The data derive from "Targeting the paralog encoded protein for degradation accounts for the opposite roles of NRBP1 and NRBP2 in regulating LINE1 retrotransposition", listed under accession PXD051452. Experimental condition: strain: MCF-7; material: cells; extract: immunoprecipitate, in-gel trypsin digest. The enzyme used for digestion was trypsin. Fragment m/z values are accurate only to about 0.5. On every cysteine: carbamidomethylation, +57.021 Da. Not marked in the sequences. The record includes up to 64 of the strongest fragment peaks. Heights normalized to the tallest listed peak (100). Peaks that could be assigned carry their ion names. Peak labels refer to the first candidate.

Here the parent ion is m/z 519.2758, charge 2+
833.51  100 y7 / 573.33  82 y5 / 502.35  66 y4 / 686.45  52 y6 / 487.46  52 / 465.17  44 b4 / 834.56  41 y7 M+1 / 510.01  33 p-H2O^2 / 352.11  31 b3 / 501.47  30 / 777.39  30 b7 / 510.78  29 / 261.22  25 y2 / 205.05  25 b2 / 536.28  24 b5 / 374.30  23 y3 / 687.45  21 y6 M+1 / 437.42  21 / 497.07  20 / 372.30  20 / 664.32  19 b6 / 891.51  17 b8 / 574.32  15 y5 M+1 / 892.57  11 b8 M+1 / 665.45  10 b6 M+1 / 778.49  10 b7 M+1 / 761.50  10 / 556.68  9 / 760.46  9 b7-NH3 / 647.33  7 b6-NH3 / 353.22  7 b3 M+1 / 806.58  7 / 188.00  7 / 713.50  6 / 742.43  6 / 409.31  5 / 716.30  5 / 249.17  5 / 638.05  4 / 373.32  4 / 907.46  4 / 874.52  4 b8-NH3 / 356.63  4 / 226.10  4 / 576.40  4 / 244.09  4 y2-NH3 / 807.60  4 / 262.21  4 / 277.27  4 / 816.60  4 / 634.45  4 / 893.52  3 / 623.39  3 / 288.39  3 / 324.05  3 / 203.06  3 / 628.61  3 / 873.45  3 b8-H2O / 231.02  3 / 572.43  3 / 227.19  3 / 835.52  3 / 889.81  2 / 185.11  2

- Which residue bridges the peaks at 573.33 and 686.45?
  A residue mass of 113.08, that of leucine or isoleucine (L/I), matches the observed gap of 113.12.

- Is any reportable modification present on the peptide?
  Yes, specifically oxidation on M2.

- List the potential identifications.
  #1 GM(+15.99)FLAQINK - 99%

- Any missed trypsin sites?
  Missed cleavages: none.